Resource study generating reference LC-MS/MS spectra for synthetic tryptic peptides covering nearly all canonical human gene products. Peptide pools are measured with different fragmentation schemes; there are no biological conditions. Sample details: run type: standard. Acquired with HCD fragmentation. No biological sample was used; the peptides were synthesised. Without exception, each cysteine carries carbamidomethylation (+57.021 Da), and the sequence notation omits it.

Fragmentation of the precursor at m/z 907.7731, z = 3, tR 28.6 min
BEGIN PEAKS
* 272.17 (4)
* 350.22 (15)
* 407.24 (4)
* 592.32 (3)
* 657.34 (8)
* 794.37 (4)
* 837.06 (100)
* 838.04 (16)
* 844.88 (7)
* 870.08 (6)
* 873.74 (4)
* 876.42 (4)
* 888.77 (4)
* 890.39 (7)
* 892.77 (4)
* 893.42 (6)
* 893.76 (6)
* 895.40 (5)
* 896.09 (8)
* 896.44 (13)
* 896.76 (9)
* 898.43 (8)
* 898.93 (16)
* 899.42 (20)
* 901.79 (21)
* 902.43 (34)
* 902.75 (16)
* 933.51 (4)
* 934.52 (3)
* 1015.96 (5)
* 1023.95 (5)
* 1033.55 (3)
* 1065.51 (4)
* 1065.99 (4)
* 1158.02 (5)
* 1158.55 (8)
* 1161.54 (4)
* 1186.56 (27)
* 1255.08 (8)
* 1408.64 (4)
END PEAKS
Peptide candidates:
1. LVHGGQVNLDMEDHQDQEYIKPR (strong)
Modified residues: none | Monoisotopic mass: 2720.2977 Da | Mass error: -0.1 ppm | Explained intensity: 53% | Backbone bonds with an ion: 11 of 22
Interpreted peaks:
BEGIN PEAKS
* 272.17 (4) y(2)
* 350.22 (15) b(3)
* 407.24 (4) b(4)
* 592.32 (3) b(6)
* 657.34 (8) y(10)^2+
* 794.37 (4) ?
* 837.06 (100) y(21)^3+
* 838.04 (16) ?
* 844.88 (7) y(13)^2+
* 870.08 (6) y(22)^3+
* 873.74 (4) ?
* 876.42 (4) ?
* 888.77 (4) ?
* 890.39 (7) ?
* 892.77 (4) ?
* 893.42 (6) ?
* 893.76 (6) ?
* 895.40 (5) ?
* 896.09 (8) ?
* 896.44 (13) ?
* 896.76 (9) ?
* 898.43 (8) ?
* 898.93 (16) ?
* 899.42 (20) ?
* 901.79 (21) p-18^3+
* 902.43 (34) ?
* 902.75 (16) ?
* 933.51 (4) y(7)
* 934.52 (3) ?
* 1015.96 (5) y(16)^2+
* 1023.95 (5) ?
* 1033.55 (3) b(10)
* 1065.51 (4) y(17)^2+
* 1065.99 (4) ?
* 1158.02 (5) y(19)^2+
* 1158.55 (8) ?
* 1161.54 (4) b(20)^2+
* 1186.56 (27) y(20)^2+
* 1255.08 (8) y(21)^2+
* 1408.64 (4) b(13)
END PEAKS